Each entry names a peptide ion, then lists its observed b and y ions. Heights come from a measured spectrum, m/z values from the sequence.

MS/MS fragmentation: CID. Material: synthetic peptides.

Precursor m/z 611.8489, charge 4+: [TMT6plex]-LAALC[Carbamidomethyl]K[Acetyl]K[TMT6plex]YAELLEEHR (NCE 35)
[
m/z 1159.574, intensity 30, id y9+
m/z 1067.105, intensity 20, id b14++
m/z 1002.584, intensity 20, id b13++
m/z 996.511, intensity 80, id y8+
m/z 938.063, intensity 40, id b12++
m/z 928.549, intensity 10, id b6+
m/z 925.474, intensity 220, id y7+
m/z 923.988, intensity 50, id y12++
m/z 881.521, intensity 350, id b11++
m/z 843.972, intensity 100, id y11++
m/z 824.978, intensity 709, id b10++
m/z 796.431, intensity 210, id y6+
m/z 760.457, intensity 220, id b9++
m/z 758.920, intensity 20, id y10++
m/z 758.443, intensity 130, id b5+
m/z 724.939, intensity 310, id b8++
m/z 701.380, intensity 40, id y15+++
m/z 683.347, intensity 340, id y5+
m/z 654.022, intensity 10, id y13+++
m/z 643.407, intensity 999, id b7++
m/z 625.711, intensity 10, id b12+++
m/z 616.328, intensity 20, id y12+++
m/z 598.413, intensity 609, id b4+
m/z 588.016, intensity 30, id b11+++
m/z 580.291, intensity 70, id y9++
m/z 570.263, intensity 999, id y4+
m/z 562.984, intensity 20, id y11+++
m/z 550.321, intensity 40, id b10+++
m/z 507.307, intensity 150, id b9+++
m/z 506.282, intensity 10, id y10+++
m/z 498.759, intensity 20, id y8++
m/z 485.328, intensity 380, id b3+
m/z 483.628, intensity 180, id b8+++
m/z 464.778, intensity 40, id b6++
m/z 463.241, intensity 30, id y7++
m/z 441.220, intensity 210, id y3+
m/z 429.274, intensity 559, id b7+++
m/z 414.291, intensity 60, id b2+
m/z 398.719, intensity 270, id y6++
m/z 387.196, intensity 10, id y9+++
m/z 343.254, intensity 30, id b1+
m/z 342.177, intensity 110, id y5++
m/z 312.178, intensity 190, id y2+
m/z 309.163, intensity 20, id y7+++
m/z 285.635, intensity 30, id y4++
m/z 175.119, intensity 20, id y1+
]

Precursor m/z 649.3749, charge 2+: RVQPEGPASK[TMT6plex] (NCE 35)
[
m/z 1141.641, intensity 490, id y9+
m/z 1042.573, intensity 30, id y8+
m/z 922.474, intensity 100, id b9+
m/z 914.514, intensity 400, id y7+
m/z 835.442, intensity 60, id b8+
m/z 817.462, intensity 40, id y6+
m/z 688.419, intensity 999, id y5+
m/z 667.352, intensity 120, id b6+
m/z 631.398, intensity 699, id y4+
m/z 610.331, intensity 989, id b5+
m/z 571.324, intensity 70, id y9++
m/z 534.345, intensity 70, id y3+
m/z 521.790, intensity 10, id y8++
m/z 481.288, intensity 20, id b4+
m/z 463.308, intensity 180, id y2+
m/z 461.741, intensity 10, id b9++
m/z 457.761, intensity 130, id y7++
m/z 384.235, intensity 110, id b3+
m/z 376.276, intensity 160, id y1+
m/z 256.177, intensity 30, id b2+
]

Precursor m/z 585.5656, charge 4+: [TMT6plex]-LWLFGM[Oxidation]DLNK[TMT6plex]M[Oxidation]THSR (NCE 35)
[
m/z 1108.570, intensity 65, id b7+
m/z 849.419, intensity 109, id y12++
m/z 846.508, intensity 174, id b5+
m/z 789.486, intensity 304, id b4+
m/z 775.884, intensity 847, id y11++
m/z 747.374, intensity 261, id y10++
m/z 722.381, intensity 65, id b14+++
m/z 693.370, intensity 109, id b13+++
m/z 673.856, intensity 500, id y9++
m/z 666.336, intensity 43, id y14+++
m/z 647.293, intensity 65, id y5+
m/z 642.418, intensity 999, id b3+
m/z 616.343, intensity 130, id y8++
m/z 604.310, intensity 43, id y13+++
m/z 566.615, intensity 348, id y12+++
m/z 559.801, intensity 478, id y7++
m/z 529.334, intensity 239, id b2+
m/z 517.592, intensity 543, id y11+++
m/z 502.779, intensity 109, id y6++
m/z 500.258, intensity 109, id y4+
m/z 498.585, intensity 174, id y10+++
m/z 449.573, intensity 65, id y9+++
m/z 411.231, intensity 282, id y8+++
m/z 399.210, intensity 65, id y3+
m/z 373.536, intensity 22, id y7+++
m/z 343.254, intensity 109, id b1+
m/z 262.151, intensity 43, id y2+
m/z 250.632, intensity 22, id y4++
]

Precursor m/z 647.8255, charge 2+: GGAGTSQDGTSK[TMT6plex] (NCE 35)
[
m/z 1109.564, intensity 11, id y9+
m/z 1052.542, intensity 55, id y8+
m/z 951.494, intensity 538, id y7+
m/z 919.375, intensity 121, id b11+
m/z 864.462, intensity 494, id y6+
m/z 832.343, intensity 132, id b10+
m/z 736.404, intensity 900, id y5+
m/z 731.295, intensity 55, id b9+
m/z 674.274, intensity 340, id b8+
m/z 621.377, intensity 999, id y4+
m/z 590.804, intensity 307, id y10++
m/z 564.355, intensity 263, id y3+
m/z 559.247, intensity 121, id b7+
m/z 555.285, intensity 296, id y9++
m/z 526.775, intensity 88, id y8++
m/z 476.251, intensity 55, id y7++
m/z 463.308, intensity 801, id y2+
m/z 431.188, intensity 77, id b6+
m/z 376.276, intensity 395, id y1+
m/z 344.156, intensity 88, id b5+
m/z 243.109, intensity 33, id b4+
]

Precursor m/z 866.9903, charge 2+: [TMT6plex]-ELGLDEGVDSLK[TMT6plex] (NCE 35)
[
m/z 1374.768, intensity 170, id y11+
m/z 1357.705, intensity 130, id b11+
m/z 1261.684, intensity 200, id y10+
m/z 1244.621, intensity 50, id b10+
m/z 1204.662, intensity 70, id y9+
m/z 1157.589, intensity 799, id b9+
m/z 1091.578, intensity 180, id y8+
m/z 1042.562, intensity 110, id b8+
m/z 976.551, intensity 579, id y7+
m/z 943.493, intensity 80, id b7+
m/z 886.472, intensity 280, id b6+
m/z 847.509, intensity 330, id y6+
m/z 790.487, intensity 60, id y5+
m/z 757.429, intensity 899, id b5+
m/z 691.419, intensity 160, id y4+
m/z 687.888, intensity 10, id y11++
m/z 642.402, intensity 140, id b4+
m/z 576.392, intensity 999, id y3+
m/z 529.318, intensity 140, id b3+
m/z 489.360, intensity 50, id y2+
m/z 472.297, intensity 140, id b2+
m/z 376.276, intensity 210, id y1+
m/z 359.213, intensity 180, id b1+
]

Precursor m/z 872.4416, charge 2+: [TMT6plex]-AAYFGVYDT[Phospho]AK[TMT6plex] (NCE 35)
[
m/z 1443.676, intensity 80, id y10+
m/z 1372.639, intensity 90, id y9+
m/z 1368.607, intensity 130, id b10+
m/z 1297.570, intensity 20, id b9+
m/z 1209.575, intensity 150, id y8+
m/z 1116.556, intensity 939, id b8+
m/z 1062.507, intensity 220, id y7+
m/z 1005.486, intensity 60, id y6+
m/z 1001.529, intensity 270, id b7+
m/z 906.417, intensity 190, id y5+
m/z 838.466, intensity 589, id b6+
m/z 743.354, intensity 140, id y4+
m/z 739.398, intensity 280, id b5+
m/z 722.342, intensity 40, id y10++
m/z 686.823, intensity 30, id y9++
m/z 682.376, intensity 470, id b4+
m/z 628.327, intensity 300, id y3+
m/z 605.291, intensity 20, id y8++
m/z 535.308, intensity 350, id b3+
m/z 531.757, intensity 150, id y7++
m/z 447.313, intensity 999, id y2+
m/z 376.276, intensity 549, id y1+
m/z 372.244, intensity 270, id b2+
m/z 301.207, intensity 120, id b1+
]

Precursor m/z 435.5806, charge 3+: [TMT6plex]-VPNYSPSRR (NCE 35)
[
m/z 976.496, intensity 10, id y8+
m/z 974.514, intensity 10, id b7+
m/z 790.430, intensity 120, id b5+
m/z 765.400, intensity 10, id y6+
m/z 703.398, intensity 310, id b4+
m/z 602.337, intensity 110, id y5+
m/z 565.811, intensity 769, id b8++
m/z 540.334, intensity 999, id b3+
m/z 515.305, intensity 609, id y4+
m/z 488.752, intensity 390, id y8++
m/z 440.225, intensity 10, id y7++
m/z 418.252, intensity 240, id y3+
m/z 383.204, intensity 160, id y6++
m/z 331.220, intensity 50, id y2+
m/z 329.239, intensity 450, id b1+
m/z 301.672, intensity 230, id y5++
m/z 258.156, intensity 260, id y4++
m/z 175.119, intensity 390, id y1+
]

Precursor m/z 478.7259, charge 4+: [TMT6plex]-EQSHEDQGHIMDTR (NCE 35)
[
m/z 669.796, intensity 20, id y11++
m/z 639.289, intensity 220, id b9++
m/z 635.318, intensity 60, id y5+
m/z 601.267, intensity 40, id y10++
m/z 579.928, intensity 20, id b13+++
m/z 574.303, intensity 40, id b3+
m/z 570.760, intensity 90, id b8++
m/z 546.246, intensity 999, id b12+++
m/z 542.249, intensity 20, id b7++
m/z 536.746, intensity 30, id y9++
m/z 522.234, intensity 100, id y4+
m/z 507.903, intensity 20, id b11+++
m/z 487.271, intensity 20, id b2+
m/z 464.223, intensity 90, id b10+++
m/z 446.867, intensity 40, id y11+++
m/z 426.528, intensity 170, id b9+++
m/z 420.706, intensity 50, id b5++
m/z 415.203, intensity 10, id y7++
m/z 391.194, intensity 30, id y3+
m/z 386.692, intensity 10, id y6++
m/z 359.213, intensity 10, id b1+
m/z 356.185, intensity 40, id b4++
m/z 318.163, intensity 10, id y5++
m/z 277.138, intensity 50, id y7+++
m/z 276.167, intensity 340, id y2+
m/z 175.119, intensity 10, id y1+
]

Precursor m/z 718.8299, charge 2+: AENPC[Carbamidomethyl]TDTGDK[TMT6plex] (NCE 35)
[
m/z 1122.530, intensity 50, id y8+
m/z 1061.384, intensity 20, id b10+
m/z 1025.477, intensity 20, id y7+
m/z 946.357, intensity 10, id b9+
m/z 889.336, intensity 40, id b8+
m/z 865.446, intensity 80, id y6+
m/z 788.288, intensity 30, id b7+
m/z 764.399, intensity 120, id y5+
m/z 683.311, intensity 40, id y10++
m/z 673.261, intensity 50, id b6+
m/z 649.372, intensity 170, id y4+
m/z 618.790, intensity 500, id y9++
m/z 572.213, intensity 30, id b5+
m/z 561.769, intensity 999, id y8++
m/z 548.324, intensity 150, id y3+
m/z 491.303, intensity 40, id y2+
m/z 412.183, intensity 10, id b4+
m/z 376.276, intensity 140, id y1+
m/z 315.130, intensity 30, id b3+
]